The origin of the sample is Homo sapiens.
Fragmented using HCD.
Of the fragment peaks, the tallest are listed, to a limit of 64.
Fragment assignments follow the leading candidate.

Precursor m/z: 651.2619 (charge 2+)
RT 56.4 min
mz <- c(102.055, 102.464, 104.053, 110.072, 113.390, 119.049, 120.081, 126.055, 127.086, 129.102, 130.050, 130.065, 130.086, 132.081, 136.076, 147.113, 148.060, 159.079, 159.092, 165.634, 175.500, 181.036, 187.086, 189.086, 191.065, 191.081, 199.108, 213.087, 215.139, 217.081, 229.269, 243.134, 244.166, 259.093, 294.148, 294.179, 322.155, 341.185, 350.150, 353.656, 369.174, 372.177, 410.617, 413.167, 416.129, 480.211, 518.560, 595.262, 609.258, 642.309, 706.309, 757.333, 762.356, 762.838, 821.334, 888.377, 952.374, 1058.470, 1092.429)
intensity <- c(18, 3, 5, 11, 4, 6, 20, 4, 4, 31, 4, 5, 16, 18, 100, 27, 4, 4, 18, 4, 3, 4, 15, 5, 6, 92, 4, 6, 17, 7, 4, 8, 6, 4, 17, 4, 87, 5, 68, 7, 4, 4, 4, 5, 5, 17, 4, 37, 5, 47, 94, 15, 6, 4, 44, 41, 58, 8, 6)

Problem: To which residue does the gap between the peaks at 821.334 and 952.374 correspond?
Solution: The spacing comes out at 131.040. That corresponds to methionine (M), residue mass 131.040.

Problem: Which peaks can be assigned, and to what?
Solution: {"y1 +K": 147.113, "y2 +M[Oxidation]": 294.148, "y4 +GE": 480.211, "y5 +E": 609.258, "y6 +P": 706.309, "y6^2": 353.656, "y7 +D": 821.334, "y8 +M": 952.374, "b2 +YW": 350.150, "y1-H2O": 129.102, "y1-NH3": 130.086, "y6-CH4SO": 642.309, "y7-CH4SO": 757.333, "y8-CH4SO": 888.377, "a2": 322.155, "DP internal": 213.087, "PEGE internal": 413.167, "imm. E": 102.055, "imm. M": 104.053, "imm. Y": 136.076, "imm. W": 159.092}

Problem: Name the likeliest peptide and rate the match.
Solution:
  YWMDPEGEM[Oxidation]K - 99%

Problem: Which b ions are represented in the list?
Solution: b2.

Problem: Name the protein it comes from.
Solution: Activated RNA polymerase II transcriptional coactivator p15 (SUB1, P53999), residues 88 to 97.

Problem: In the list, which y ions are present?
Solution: y1, y2, y4, y5, y6, y7 and y8.